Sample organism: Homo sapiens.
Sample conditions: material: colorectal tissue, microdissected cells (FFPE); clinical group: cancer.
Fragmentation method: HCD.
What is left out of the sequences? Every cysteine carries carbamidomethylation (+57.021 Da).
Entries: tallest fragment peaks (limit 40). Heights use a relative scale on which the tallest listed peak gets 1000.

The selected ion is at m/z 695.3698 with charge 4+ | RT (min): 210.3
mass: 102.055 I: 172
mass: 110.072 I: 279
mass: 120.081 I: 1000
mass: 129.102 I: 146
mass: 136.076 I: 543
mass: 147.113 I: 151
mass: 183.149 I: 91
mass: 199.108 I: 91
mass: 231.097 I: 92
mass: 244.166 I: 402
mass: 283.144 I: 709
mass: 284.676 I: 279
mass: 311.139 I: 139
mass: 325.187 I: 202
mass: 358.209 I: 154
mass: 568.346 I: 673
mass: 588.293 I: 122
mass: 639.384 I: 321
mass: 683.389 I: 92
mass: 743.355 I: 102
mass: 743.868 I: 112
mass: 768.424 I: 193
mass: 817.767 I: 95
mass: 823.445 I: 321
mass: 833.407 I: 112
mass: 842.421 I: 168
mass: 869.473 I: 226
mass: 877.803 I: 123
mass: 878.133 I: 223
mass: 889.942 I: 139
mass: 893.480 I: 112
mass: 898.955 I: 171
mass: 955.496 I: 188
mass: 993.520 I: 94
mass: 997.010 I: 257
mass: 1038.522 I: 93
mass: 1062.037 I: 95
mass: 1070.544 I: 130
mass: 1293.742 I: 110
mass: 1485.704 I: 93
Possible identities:
1. FYNELRVAPEEHPTLLTEAPLNPK | 0.99
Formula: C127H196N32O38
Precursor mass error: +4.0 ppm
Explained intensity: 93%
Bonds covered: 13 of 23
Precursor neutral mass: 2777.450 Da
Ion assignments: 102.06 [immonium E] | 110.07 [immonium H] | 120.08 [immonium F] | 129.10 [y1-H2O] | 136.08 [immonium Y] | 147.11 [y1] | 199.11 [PT internal] | 231.10 [TE internal] | 244.17 [y2] | 283.14 [a2] | 284.68 [y5^2] | 311.14 [b2] | 325.19 [PLN internal] | 358.21 [y3] | 568.35 [y5] | 639.38 [y6] | 743.36 [b12^2] | 768.42 [y7] | 823.45 [y22^3] | 833.41 [b14-H2O^2] | 842.42 [b14^2] | 869.47 [y8] | 877.80 [y23^3] | 878.13 [b23^3] | 889.94 [b15-H2O^2] | 893.48 [y16^2] | 898.96 [b15^2] | 955.50 [b16^2] | 993.52 [b8] | 997.01 [b17-H2O^2] | 1062.04 [b18-NH3^2] | 1070.54 [b18^2] | 1293.74 [y12] | 1485.70 [b12]